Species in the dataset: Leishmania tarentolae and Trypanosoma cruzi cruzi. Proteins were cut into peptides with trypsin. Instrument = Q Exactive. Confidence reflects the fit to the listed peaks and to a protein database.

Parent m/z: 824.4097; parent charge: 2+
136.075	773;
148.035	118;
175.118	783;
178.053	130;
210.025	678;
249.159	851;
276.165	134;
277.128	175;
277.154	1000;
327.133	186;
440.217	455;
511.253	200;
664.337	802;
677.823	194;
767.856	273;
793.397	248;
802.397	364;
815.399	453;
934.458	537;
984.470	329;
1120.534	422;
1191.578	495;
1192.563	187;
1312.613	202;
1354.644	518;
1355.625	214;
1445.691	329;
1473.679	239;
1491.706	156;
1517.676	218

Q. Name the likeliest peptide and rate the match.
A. IYYAWMRPGSFTR
Est. probability: 98%
Next best: n/a

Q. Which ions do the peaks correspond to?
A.
  136.075 imm. Y
  175.118 y1
  249.159 a2
  276.165 y2
  277.154 b2
  327.133 YY internal
  440.217 b3
  511.253 b4
  664.337 y6
  677.823 b11-H2O²⁺
  767.856 y12²⁺
  815.399 prec-H2O²⁺
  934.458 y8-NH3
  984.470 b7
  1120.534 b9-H2O
  1191.578 y10-NH3
  1354.644 b11-H2O
  1355.625 b11-NH3
  1445.691 a12
  1473.679 b12

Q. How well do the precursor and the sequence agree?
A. +1.3 ppm, based on a calculated m/z of 824.4087.

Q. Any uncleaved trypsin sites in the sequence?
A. None.